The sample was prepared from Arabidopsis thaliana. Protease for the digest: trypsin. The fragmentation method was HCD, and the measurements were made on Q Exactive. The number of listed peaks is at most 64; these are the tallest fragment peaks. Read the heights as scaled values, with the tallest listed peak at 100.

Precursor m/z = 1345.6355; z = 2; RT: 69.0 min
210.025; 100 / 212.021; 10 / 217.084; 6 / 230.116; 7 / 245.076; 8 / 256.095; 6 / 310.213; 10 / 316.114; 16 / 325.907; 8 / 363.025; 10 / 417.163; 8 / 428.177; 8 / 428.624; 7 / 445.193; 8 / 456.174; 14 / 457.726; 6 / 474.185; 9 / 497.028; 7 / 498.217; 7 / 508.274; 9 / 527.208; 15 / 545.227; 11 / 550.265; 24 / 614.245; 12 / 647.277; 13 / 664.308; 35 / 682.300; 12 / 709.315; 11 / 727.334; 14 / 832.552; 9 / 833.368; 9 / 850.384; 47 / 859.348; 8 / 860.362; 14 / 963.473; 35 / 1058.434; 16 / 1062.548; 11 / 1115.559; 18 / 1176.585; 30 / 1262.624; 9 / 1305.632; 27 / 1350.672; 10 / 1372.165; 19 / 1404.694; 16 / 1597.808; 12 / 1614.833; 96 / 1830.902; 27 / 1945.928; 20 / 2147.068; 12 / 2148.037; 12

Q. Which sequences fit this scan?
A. {"AGTDEASLDSEPLVENVLWNGNMTK": "very high"}

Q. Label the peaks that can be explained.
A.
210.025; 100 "unassigned" / 212.021; 10 "unassigned" / 217.084; 6 "internal-TD" / 230.116; 7 "b3" / 245.076; 8 "internal-DE" / 256.095; 6 "unassigned" / 310.213; 10 "internal-PLV" / 316.114; 16 "internal-DEA" / 325.907; 8 "unassigned" / 363.025; 10 "unassigned" / 417.163; 8 "internal-TDEA" / 428.177; 8 "unassigned" / 428.624; 7 "unassigned" / 445.193; 8 "internal-LDSE" / 456.174; 14 "b5-H2O" / 457.726; 6 "unassigned" / 474.185; 9 "b5" / 497.028; 7 "unassigned" / 498.217; 7 "unassigned" / 508.274; 9 "unassigned" / 527.208; 15 "b6-H2O" / 545.227; 11 "b6" / 550.265; 24 "y5" / 614.245; 12 "b7-H2O" / 647.277; 13 "y6-NH3" / 664.308; 35 "y6" / 682.300; 12 "unassigned" / 709.315; 11 "unassigned" / 727.334; 14 "b8-H2O" / 832.552; 9 "unassigned" / 833.368; 9 "y7-NH3" / 850.384; 47 "y7" / 859.348; 8 "unassigned" / 860.362; 14 "b9" / 963.473; 35 "y8" / 1058.434; 16 "b11-H2O" / 1062.548; 11 "y9" / 1115.559; 18 "unassigned" / 1176.585; 30 "y10" / 1262.624; 9 "unassigned" / 1305.632; 27 "y11" / 1350.672; 10 "unassigned" / 1372.165; 19 "unassigned" / 1404.694; 16 "y12" / 1597.808; 12 "y14-NH3" / 1614.833; 96 "y14" / 1830.902; 27 "y16" / 1945.928; 20 "y17" / 2147.068; 12 "unassigned" / 2148.037; 12 "unassigned"

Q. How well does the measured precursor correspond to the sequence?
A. Calculated m/z: 1345.6343; error: +0.9 ppm.

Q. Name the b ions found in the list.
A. b3, b5, b6 and b9.

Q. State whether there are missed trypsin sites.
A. No missed cleavages.